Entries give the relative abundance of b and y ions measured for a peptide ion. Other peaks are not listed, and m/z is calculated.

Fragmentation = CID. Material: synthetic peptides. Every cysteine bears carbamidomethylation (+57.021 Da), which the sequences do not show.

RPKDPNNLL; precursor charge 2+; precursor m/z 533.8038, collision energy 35
[245.19,3] y2
[254.16,23] b2
[354.69,7] b6++
[359.23,1] y3
[382.26,6] b3
[407.23,1] y7++
[411.71,11] b7++
[455.75,1] y8++
[468.26,100] b8++
[473.27,1] y4
[497.28,41] b4
[570.32,23] y5
[594.34,1] b5
[685.35,2] y6
[708.38,9] b6
[813.45,13] y7
[822.42,6] b7
[910.50,2] y8
[935.51,1] b8

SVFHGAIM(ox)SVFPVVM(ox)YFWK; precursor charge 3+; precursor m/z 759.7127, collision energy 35
[300.15,4] b6++
[333.19,9] y2
[334.18,5] b3
[395.68,5] y5++
[430.21,13] b8++
[471.24,8] b4
[480.26,6] y3
[523.26,28] b10++
[528.26,7] b5
[543.28,78] y8++
[596.79,60] b11++
[599.29,12] b6
[616.81,100] y9++
[643.32,12] y4
[645.32,10] b12++
[666.35,11] y10++
[709.86,6] y11++
[712.38,9] b7
[744.39,18] b14++
[790.36,9] y5
[839.92,2] y13++
[859.41,6] b8
[875.44,3] y14++
[889.43,14] y6
[899.44,15] b16++
[946.45,6] b9
[972.48,14] y16++
[972.97,14] b17++
[988.50,19] y7
[1045.51,44] b10
[1066.01,16] b18++
[1085.55,77] y8
[1095.55,2] y18++
[1192.58,32] b11
[1232.62,26] y9
[1331.69,1] y10
[1388.70,1] b13

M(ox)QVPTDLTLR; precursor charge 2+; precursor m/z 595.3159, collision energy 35
[175.12,1] y1
[276.10,15] b2
[288.20,1] y2
[309.18,1] y5++
[375.17,41] b3
[389.25,3] y3
[408.23,3] y7++
[457.77,1] y8++
[472.22,1] b4
[502.33,4] y4
[573.27,1] b5
[617.36,1] y5
[688.30,2] b6
[718.41,1] y6
[801.38,2] b7
[815.46,100] y7
[902.43,1] b8
[914.53,14] y8
[1015.51,1] b9
[1042.59,1] y9

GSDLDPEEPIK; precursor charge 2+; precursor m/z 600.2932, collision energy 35
[260.09,8] b3
[260.20,8] y2
[308.17,1] y5++
[357.25,16] y3
[373.17,14] b4
[414.21,2] y7++
[486.29,5] y4
[488.20,53] b5
[528.27,5] y9++
[571.78,2] y10++
[585.25,1] b6
[615.33,1] y5
[712.39,100] y6
[714.29,6] b7
[827.41,55] y7
[843.34,15] b8
[940.39,8] b9
[940.50,8] y8
[1053.47,6] b10
[1055.53,3] y9

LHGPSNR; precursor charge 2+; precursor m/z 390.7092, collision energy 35
[175.12,1] y1
[203.12,1] b4++
[237.13,1] y4++
[251.15,65] b2
[265.64,1] y5++
[289.16,1] y2
[308.17,8] b3
[334.17,36] y6++
[376.19,6] y3
[405.22,1] b4
[473.25,11] y4
[530.27,100] y5
[606.30,1] b6
[667.33,1] y6